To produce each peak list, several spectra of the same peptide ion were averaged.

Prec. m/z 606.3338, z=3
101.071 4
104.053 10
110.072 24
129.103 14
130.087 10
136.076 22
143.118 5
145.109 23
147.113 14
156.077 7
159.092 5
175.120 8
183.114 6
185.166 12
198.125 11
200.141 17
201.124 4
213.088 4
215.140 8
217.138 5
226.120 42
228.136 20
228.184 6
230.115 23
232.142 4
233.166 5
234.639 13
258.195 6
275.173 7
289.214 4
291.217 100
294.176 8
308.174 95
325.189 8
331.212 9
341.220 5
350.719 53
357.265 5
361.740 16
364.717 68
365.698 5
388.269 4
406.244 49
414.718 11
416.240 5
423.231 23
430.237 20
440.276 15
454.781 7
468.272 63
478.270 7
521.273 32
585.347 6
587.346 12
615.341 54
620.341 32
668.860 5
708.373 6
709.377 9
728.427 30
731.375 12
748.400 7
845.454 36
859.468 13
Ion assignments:
- 101.07: Imm-Q
- 104.05: Imm-M
- 110.07: Imm-H
- 145.11: tag ion
- 198.13: internal-PQ-CO
- 200.14: internal-QV-CO
- 226.12: internal-PQ
- 228.14: internal-QV
- 232.14: b1
- 234.64: b3 2+
- 291.22: y1
- 308.17: b4 2+
- 325.19: internal-PQV
- 331.21: b2
- 364.72: b5 2+
- 365.70: y5-H2O 2+
- 406.24: y2
- 414.72: y6-NH3 2+
- 423.23: y6 2+
- 430.24: b6 2+
- 440.28: a3
- 468.27: b3
- 521.27: y3
- 587.35: a4
- 615.34: b4
- 620.34: y4
- 728.43: b5
- 731.38: y5-NH3
- 748.40: y5
- 845.45: y6
- 859.47: b6
Sequence: [+144.1021]-SVHFIMLPQVDDK[+144.1021] (prob. 99%)
Calculated mass: 1815.9797 Da; Bonds covered: 12 of 12; Stretches of unproven order: none

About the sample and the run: Sample from Plasmodium falciparum. Fragmentation by HCD.